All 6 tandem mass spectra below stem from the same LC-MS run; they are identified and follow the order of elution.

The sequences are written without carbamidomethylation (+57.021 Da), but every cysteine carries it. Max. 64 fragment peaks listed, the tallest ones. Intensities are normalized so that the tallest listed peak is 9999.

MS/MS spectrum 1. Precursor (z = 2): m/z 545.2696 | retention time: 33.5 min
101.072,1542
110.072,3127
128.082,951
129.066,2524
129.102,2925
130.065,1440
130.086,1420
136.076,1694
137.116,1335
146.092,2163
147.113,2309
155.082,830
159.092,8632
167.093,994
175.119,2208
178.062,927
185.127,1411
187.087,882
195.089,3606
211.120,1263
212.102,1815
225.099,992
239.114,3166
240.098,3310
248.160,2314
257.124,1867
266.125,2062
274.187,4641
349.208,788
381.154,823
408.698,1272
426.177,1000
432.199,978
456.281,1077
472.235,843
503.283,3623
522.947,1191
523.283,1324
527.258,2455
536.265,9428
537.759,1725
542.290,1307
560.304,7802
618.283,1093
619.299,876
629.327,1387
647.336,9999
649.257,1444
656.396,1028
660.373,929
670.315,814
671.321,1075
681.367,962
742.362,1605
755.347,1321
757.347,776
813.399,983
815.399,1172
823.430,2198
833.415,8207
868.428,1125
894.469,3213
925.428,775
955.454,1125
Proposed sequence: QQWSGPGTTK, almost certain
Backbone bonds with an ion: 7 of 9
Source protein: ADP-ribosyl cyclase/cyclic ADP-ribose hydrolase 1 (CD38, P28907)
Precursor neutral mass: 1088.525 Da
Peak assignments: {"y7": 647.336, "prec-H2O^2": 536.265, "immonium W": 159.092, "y8": 833.415, "y6": 560.304, "y5": 503.283, "b2-NH3": 240.098, "b2-H2O": 239.114, "y1-H2O": 129.102, "y2": 248.160, "y1": 147.113, "b2": 257.124, "internal GPG": 212.102, "a1": 101.072, "y1-NH3": 130.086, "y7-H2O": 629.327, "y6-H2O": 542.290, "y8-NH3^2": 408.698, "y8-H2O": 815.399, "b3-NH3": 426.177, "y9-H2O^2": 472.235, "internal GP": 155.082, "y3": 349.208}

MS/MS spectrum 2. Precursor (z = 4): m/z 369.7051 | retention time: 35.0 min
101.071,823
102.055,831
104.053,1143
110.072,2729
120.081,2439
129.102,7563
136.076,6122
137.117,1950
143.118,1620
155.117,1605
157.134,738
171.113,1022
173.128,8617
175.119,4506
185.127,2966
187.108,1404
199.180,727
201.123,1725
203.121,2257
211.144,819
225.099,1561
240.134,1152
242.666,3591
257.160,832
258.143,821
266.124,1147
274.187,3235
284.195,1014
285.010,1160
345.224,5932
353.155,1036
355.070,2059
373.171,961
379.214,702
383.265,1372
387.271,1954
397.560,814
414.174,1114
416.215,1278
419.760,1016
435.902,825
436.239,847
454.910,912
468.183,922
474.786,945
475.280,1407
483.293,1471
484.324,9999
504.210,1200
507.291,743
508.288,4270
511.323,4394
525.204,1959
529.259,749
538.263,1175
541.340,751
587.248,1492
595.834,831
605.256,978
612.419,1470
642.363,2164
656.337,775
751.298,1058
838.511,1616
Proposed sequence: LGN(deam)SHQPEKPLVR, highly likely; alternatively LGNSHQ(deam)PEKPLVR, less likely
Too few site-determining ions to place the modification firmly.
Backbone bonds with an ion: 10 of 12
Source protein: Double-strand break repair protein MRE11 (MRE11, P49959)
Precursor neutral mass: 1474.791 Da
Peak assignments for the first candidate: {"y4": 484.324, "y1": 175.119, "y4^2": 242.666, "y2": 274.187, "immonium H": 110.072, "y3": 387.271, "a2": 143.118, "y7": 838.511, "y5": 612.419, "y8-NH3^2": 475.280, "internal SHQ": 353.155, "b2": 171.113, "y7^2": 419.760, "b4": 373.171, "y8-H2O^2": 474.786, "internal N(deam)SHQ": 468.183, "y12^3": 454.910, "y11^3 13C": 436.239, "y2-NH3": 257.160, "y10^2": 595.834, "immonium E": 102.055, "y11^3": 435.902, "immonium Q": 101.071, "a3": 258.143, "y10^3": 397.560}

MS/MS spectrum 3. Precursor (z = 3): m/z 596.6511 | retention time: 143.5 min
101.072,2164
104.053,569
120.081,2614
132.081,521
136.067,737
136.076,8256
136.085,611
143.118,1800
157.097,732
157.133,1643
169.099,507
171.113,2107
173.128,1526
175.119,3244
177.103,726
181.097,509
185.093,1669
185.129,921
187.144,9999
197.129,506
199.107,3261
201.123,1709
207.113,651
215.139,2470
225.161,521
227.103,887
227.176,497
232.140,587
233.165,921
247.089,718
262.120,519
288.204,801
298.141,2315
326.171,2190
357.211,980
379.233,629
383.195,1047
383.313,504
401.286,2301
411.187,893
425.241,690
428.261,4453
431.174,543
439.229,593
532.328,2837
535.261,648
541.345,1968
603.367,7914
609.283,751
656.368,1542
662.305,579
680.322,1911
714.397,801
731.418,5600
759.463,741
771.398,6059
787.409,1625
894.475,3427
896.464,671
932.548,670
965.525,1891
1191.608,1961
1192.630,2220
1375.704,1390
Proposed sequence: TLPTPSPEAYQAMLLR, almost certain
Backbone bonds with an ion: 11 of 15
Precursor neutral mass: 1786.931 Da
Peak assignments: {"a2": 187.144, "immonium Y": 136.076, "y5": 603.367, "y6": 731.418, "y7": 894.475, "internal PT": 199.107, "y1": 175.119, "y4": 532.328, "b2": 215.139, "internal PEA": 298.141, "y3": 401.286, "immonium Q": 101.072, "internal PT-CO": 171.113, "y10": 1191.608, "y8": 965.525, "internal PS": 185.093, "y14^2": 787.409, "y12": 1375.704, "internal PTPS": 383.195, "internal PSPE": 411.187, "internal PE": 227.103, "y2": 288.204, "y6-NH3": 714.397, "internal PS-CO": 157.097, "y7-NH3^2": 439.229, "immonium M": 104.053, "internal PT-H2O": 181.097, "b2-H2O": 197.129, "internal LL": 227.176}

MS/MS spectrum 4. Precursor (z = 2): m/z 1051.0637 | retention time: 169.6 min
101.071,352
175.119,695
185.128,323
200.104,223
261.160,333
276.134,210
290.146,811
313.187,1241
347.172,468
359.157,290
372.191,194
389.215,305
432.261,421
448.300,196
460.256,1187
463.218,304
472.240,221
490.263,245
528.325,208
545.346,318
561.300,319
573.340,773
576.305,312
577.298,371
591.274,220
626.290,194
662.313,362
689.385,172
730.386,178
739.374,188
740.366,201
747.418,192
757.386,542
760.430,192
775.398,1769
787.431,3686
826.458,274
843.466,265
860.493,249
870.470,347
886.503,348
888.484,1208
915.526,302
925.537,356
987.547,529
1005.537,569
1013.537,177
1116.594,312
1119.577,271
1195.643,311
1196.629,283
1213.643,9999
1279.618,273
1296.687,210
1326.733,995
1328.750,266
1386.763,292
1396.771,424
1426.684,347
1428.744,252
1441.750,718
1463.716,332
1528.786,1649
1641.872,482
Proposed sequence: IAQFLSDIPETVPLSTVN(deam)R, almost certain
Backbone bonds with an ion: 16 of 18
Source protein: 3-ketoacyl-CoA thiolase, peroxisomal (ACAA1, P09110)
Precursor neutral mass: 2100.113 Da
Peak assignments: {"y11": 1213.643, "y7": 787.431, "b7": 775.398, "y14": 1528.786, "b3": 313.187, "b8": 888.484, "b4": 460.256, "y12": 1326.733, "y2": 290.146, "b5": 573.340, "y13": 1441.750, "y1": 175.119, "b7-H2O": 757.386, "y9": 987.547, "y15": 1641.872, "internal AQF": 347.172, "a4": 432.261, "y5": 577.298, "immonium Q": 101.071, "y8": 886.503, "b8-H2O": 870.470, "internal FL": 261.160, "b2": 185.128, "a5": 545.346, "y10": 1116.594, "y11-H2O": 1195.643, "y3": 389.215, "internal FLSD": 463.218, "a8": 860.493, "y4": 490.263, "internal AQ": 200.104, "b12-H2O": 1296.687, "internal QF": 276.134, "y3-NH3": 372.191}

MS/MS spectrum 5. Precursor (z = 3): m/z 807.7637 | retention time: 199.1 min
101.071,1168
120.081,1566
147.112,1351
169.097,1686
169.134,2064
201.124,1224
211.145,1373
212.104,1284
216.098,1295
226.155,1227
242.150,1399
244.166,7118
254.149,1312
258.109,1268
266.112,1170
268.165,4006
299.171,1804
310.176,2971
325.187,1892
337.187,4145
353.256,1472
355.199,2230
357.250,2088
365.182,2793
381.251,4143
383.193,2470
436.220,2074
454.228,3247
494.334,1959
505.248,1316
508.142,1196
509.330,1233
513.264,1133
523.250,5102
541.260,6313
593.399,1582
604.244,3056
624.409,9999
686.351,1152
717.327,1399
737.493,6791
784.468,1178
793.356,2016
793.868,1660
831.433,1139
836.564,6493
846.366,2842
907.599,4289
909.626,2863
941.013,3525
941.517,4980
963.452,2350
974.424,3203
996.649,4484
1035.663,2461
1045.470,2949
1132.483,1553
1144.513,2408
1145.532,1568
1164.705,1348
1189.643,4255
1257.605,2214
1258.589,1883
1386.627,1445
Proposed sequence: EGPVASPPFM(ox)DLEQAVLPAVIPK, almost certain
Backbone bonds with an ion: 13 of 22
Source protein: Serine/threonine-protein kinase WNK1 (WNK1, Q9H4A3)
Precursor neutral mass: 2420.269 Da
Peak assignments: {"y6": 624.409, "y2": 244.166, "y7": 737.493, "y8": 836.564, "b6": 541.260, "b6-H2O": 523.250, "y17^2 13C": 941.517, "y9": 907.599, "internal AVLP": 381.251, "internal PVA": 268.165, "y17^2": 941.013, "b5": 454.228, "internal PPFM(ox)D": 604.244, "b4-H2O": 365.182, "b4": 383.193, "y10": 1035.663, "b11": 1144.513, "a4": 355.199, "y3": 357.250, "b5-H2O": 436.220, "internal GPVA": 325.187, "internal QAV": 299.171, "internal PA": 169.097, "immonium F": 120.081, "b13": 1386.627, "internal PPFM(ox)DL": 717.327, "internal LP": 211.145, "y1": 147.112, "y11": 1164.705, "internal GPV": 254.149, "internal EQ": 258.109, "y2-H2O": 226.155, "b3-H2O": 266.112, "immonium Q": 101.071, "a6": 513.264}

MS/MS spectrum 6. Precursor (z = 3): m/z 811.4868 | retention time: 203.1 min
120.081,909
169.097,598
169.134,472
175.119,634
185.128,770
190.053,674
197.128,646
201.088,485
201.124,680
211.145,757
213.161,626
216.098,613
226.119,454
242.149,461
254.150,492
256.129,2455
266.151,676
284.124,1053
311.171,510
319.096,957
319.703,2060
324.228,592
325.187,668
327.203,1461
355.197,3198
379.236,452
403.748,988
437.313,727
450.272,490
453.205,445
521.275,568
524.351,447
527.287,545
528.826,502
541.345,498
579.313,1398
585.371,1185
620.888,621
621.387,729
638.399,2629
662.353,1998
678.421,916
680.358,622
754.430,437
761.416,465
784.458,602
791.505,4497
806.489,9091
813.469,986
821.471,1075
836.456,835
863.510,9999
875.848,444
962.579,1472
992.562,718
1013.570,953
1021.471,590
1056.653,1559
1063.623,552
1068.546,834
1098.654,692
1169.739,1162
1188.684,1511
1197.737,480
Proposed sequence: SPAVPLLLPPALAETVGPAPPGVLR, highly likely
Backbone bonds with an ion: 13 of 24
Source protein: Proto-oncogene FRAT1 (FRAT1, Q92837)
Precursor neutral mass: 2431.439 Da
Peak assignments: {"y9": 863.510, "y8": 806.489, "b8": 791.505, "b4": 355.197, "y6": 638.399, "b3": 256.129, "y6^2": 319.703, "b11": 1056.653, "y10": 962.579, "a4": 327.203, "internal PPALAE": 579.313, "b12": 1169.739, "y17^2": 821.471, "y8^2": 403.748, "b7": 678.421, "internal AL": 185.128, "internal PL": 211.145, "internal PLLL": 437.313, "internal TV": 201.124, "internal PPA": 266.151, "internal VGPA": 325.187, "internal VP": 197.128, "y1": 175.119, "internal VL": 213.161, "internal PA": 169.097, "internal PLL": 324.228, "y11": 1063.623, "y5": 541.345, "internal VGP": 254.150, "internal PPALA": 450.272, "internal AE": 201.088, "internal VP-CO": 169.134, "internal GPA": 226.119, "internal LPPA": 379.236}

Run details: Biological source: Homo sapiens. Sample conditions: material: prostate tissue, FFPE radical prostatectomy; extract: whole cell protein extract, FASP digest; method: super-SILAC spike-in, SAX fractionation, Q Exactive. Proteins were subjected to digestion with trypsin. Fragmentation method: HCD.